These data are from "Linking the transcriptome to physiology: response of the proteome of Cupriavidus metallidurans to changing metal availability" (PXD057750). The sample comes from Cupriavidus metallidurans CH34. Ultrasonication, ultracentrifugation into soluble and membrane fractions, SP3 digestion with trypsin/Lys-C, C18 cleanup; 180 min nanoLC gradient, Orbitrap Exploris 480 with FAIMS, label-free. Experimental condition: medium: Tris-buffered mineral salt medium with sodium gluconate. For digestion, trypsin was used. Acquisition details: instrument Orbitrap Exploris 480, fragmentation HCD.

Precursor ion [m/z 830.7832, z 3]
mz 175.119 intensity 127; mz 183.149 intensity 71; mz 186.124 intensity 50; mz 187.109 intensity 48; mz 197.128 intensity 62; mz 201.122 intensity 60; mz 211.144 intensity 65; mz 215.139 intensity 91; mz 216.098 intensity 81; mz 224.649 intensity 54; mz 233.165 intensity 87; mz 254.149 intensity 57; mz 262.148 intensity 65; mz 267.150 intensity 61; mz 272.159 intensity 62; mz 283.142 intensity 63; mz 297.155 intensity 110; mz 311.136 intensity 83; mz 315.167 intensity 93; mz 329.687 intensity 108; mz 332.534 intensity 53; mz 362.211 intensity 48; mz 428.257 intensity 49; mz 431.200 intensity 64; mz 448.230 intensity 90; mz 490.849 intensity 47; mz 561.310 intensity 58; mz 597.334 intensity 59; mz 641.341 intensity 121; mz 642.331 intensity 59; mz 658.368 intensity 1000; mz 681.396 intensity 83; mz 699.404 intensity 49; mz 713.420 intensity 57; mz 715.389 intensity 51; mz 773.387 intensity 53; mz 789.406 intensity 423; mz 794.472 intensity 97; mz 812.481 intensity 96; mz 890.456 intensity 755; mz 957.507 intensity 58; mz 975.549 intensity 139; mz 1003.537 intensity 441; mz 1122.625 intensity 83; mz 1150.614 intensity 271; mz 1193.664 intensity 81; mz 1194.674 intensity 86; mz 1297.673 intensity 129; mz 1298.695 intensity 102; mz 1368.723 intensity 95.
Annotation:
175.119: y1 +R
262.148: y2 +S
448.230: y3 +W
561.310: y4 +L
658.368: y5 +P
329.687: y5²⁺
789.406: y6 +M
890.456: y7 +T
1003.537: y8 +L
1150.614: y9 +F
1297.673: y10 +F
1368.723: y11 +A
187.109: b2 +VS
315.167: b3 +Q
428.257: b4 +L
699.404: b7 +GTL
812.481: b8 +L
975.549: b9 +Y
1122.625: b10 +F
1193.664: b11 +A
431.200: y3-NH3
272.159: y4-H2O²⁺
641.341: y5-NH3
297.155: b3-H2O
681.396: b7-H2O
794.472: b8-H2O
183.149: int. PL-CO
197.128: int. TL-H2O
211.144: int. PL
215.139: int. TL
216.098: int. SQ
362.211: int. FLT
1194.674: b11+i
Leading candidate: VSQLGTLLYFAFFLTMPLWSR (prob. 0.99)
Backbone bonds with an ion: 17 of 20
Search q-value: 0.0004
Neutral mass: 2489.328 Da
Residues the ladder does not order: V1-S2, G5-L7